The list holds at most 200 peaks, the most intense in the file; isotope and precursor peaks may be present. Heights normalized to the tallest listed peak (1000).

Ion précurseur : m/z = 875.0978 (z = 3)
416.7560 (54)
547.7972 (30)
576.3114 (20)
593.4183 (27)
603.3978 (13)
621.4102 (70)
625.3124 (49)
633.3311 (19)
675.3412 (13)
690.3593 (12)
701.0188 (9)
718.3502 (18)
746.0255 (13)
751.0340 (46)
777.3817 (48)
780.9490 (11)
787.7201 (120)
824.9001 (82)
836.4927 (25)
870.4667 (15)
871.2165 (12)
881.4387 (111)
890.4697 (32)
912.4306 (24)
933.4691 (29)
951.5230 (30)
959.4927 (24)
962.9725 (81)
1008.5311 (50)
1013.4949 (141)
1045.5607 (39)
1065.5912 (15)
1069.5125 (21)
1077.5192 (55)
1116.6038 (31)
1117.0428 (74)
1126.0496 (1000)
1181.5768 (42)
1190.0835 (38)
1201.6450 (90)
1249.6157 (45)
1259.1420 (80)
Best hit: MIQPQTYLNVADNSGARELMCIR, probability 90%
Modifications: none; Molecular formula: C110H183N33O35S3; Monoisotopic mass: 2622.2716 Da; Mass error: -0.0 ppm; From protein: Large ribosomal subunit protein uL14c (rpl14, P56792); Residues: 1-23; Taxon: Arabidopsis thaliana; Observed mass: 2622.272 Da; Residues the ladder does not order: M1-I2, N9-V10, A11-D12, N13-M20, C21-R23
Explained peaks: y11++ 625.3124, y13++ 718.3502, y20+++ 751.0340, y15++ 824.9001, y16++ 881.4387, y17++ 962.9725, y18++ 1013.4949, y19++ 1077.5192, b20++ 1117.0428, y20++ 1126.0496, y21-NH3++ 1181.5768, y21++ 1190.0835, y11+ 1249.6157

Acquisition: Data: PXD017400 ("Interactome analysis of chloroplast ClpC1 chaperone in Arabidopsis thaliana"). This sample is of Arabidopsis thaliana origin. For digestion, trypsin was used. The peptides were measured on Q Exactive.